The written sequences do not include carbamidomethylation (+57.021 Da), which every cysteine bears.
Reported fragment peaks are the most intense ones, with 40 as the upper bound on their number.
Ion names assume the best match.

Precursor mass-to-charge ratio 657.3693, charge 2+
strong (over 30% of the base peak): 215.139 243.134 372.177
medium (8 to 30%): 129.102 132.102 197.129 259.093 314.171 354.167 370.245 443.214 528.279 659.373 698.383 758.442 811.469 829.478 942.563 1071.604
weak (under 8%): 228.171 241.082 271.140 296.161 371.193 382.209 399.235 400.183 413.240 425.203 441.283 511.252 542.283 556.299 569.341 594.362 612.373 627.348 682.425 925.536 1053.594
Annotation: 132.102: y1, 659.373: y6, 758.442: y7, 829.478: y8, 942.563: y9, 1071.604: y10, 243.134: b2, 372.177: b3, 556.299: b5, 925.536: b9, 1053.594: b10, 371.193: y3-18, 443.214: y4-17, 811.469: y8-18, 354.167: b3-18, 215.139: a2, 228.171: internal VK, 241.082: internal EE-18, 259.093: internal EE, 271.140: internal AAQ, 296.161: internal EIA-18, 314.171: internal EIA, 370.245: internal AVKA, 399.235: internal KAAQ, 400.183: internal AAQE, 413.240: internal EIAV
Peptide: LEEIAVKAAQEL, probability 0.99
Modified residues: none
Chemical formula: C58H100N14O20
Monoisotopic mass: 1312.7238 Da
Backbone bonds with an ion: 8 of 11
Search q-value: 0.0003
Neutral mass: 1312.724 Da
Residues the ladder does not order: L1-E2, K7-A9

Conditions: The sample under study is from Caenorhabditis elegans. Sample conditions: strain: syp-4::ha(ie29); gfp::cosa-1(meIs8); genotype: HA-tagged SYP-4, GFP-tagged COSA-1; material: meiotic nuclei from germline; time: young adult (48 hours after L1); medium: peptone-enriched nematode growth medium with E. coli OP50; treatment: bait: anti-HA antibody (SYP-4::HA); extract: anti-HA immunoprecipitation, in-gel digestion. Proteins were subjected to digestion with chymotrypsin.